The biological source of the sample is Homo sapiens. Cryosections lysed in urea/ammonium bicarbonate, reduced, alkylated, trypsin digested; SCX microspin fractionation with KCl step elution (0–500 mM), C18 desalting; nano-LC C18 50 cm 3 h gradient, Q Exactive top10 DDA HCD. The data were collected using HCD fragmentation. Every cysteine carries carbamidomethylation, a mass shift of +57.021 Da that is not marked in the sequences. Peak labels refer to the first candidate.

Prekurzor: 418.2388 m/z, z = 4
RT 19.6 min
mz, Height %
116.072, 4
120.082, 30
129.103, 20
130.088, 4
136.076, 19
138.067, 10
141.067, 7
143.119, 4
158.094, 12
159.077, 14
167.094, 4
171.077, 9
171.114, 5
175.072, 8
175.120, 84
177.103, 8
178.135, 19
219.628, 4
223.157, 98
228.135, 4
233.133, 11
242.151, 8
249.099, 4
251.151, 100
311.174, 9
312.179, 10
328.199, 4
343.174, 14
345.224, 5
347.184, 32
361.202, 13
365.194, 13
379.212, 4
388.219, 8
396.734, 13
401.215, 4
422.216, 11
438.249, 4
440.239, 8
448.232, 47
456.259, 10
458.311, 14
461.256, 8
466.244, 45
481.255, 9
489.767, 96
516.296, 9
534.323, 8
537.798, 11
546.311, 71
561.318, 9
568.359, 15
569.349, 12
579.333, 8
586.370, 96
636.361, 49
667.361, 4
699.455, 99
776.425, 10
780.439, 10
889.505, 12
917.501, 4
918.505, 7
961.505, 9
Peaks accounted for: y1 = 175.12; y2 = 312.18; y3 = 440.24; y5 = 636.36; y6++ = 396.73; y7++ = 461.26; y8++ = 489.77; y9++ = 546.31; b2 = 251.15; b3 = 365.19; b4 = 466.24; b5 = 579.33; y1-NH3 = 158.09; y6-NH3++ = 388.22; y8-NH3 = 961.51; y8-NH3++ = 481.26; y9-NH3++ = 537.80; b3-H2O = 347.18; b4-H2O = 448.23; b5-H2O = 561.32; a2 = 223.16; a4 = 438.25; LG-CO internal = 143.12; LG internal = 171.11; LN internal = 228.14; GER internal = 343.17; LGER internal = 456.26
Top hit: HLNTLLGERPVQHR 0.99
Mods: none; Calculated mass: 1668.9172 Da; Precursor mass error: +5.3 ppm; Protein: Macrophage-capping protein (CAPG, P40121); Organism: Homo sapiens; Neutral mass: 1668.926 Da